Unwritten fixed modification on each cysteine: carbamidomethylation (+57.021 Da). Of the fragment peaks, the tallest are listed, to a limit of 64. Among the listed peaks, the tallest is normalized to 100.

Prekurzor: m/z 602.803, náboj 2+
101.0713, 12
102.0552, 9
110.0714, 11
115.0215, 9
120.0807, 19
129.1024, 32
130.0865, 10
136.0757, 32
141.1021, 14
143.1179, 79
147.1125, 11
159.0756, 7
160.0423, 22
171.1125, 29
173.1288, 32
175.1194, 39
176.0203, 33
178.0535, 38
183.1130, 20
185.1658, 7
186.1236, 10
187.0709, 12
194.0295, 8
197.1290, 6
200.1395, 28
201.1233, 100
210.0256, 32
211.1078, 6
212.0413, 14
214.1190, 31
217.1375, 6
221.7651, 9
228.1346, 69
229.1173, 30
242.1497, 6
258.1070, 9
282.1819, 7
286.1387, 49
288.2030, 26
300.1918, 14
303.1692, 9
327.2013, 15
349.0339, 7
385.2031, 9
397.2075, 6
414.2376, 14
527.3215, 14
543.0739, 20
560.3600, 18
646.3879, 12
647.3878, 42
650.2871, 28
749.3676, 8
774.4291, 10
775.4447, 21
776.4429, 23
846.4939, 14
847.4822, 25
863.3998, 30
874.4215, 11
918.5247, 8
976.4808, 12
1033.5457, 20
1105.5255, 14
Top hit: EVINVCSDLR [high, 99%]
Modified residues: only the fixed ones
Matched intensity: 23%
Peak identities:
102.0552 → a1
175.1194 → y1
201.1233 → a2
211.1078 → b2-H2O
229.1173 → b2
288.2030 → y2
327.2013 → int(VIN)
650.2871 → y5
749.3676 → y6
863.3998 → y7
976.4808 → y8

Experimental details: Protease used: trypsin. Spectrometer: Orbitrap Fusion. Note that fragments of known charge are reported as if singly charged.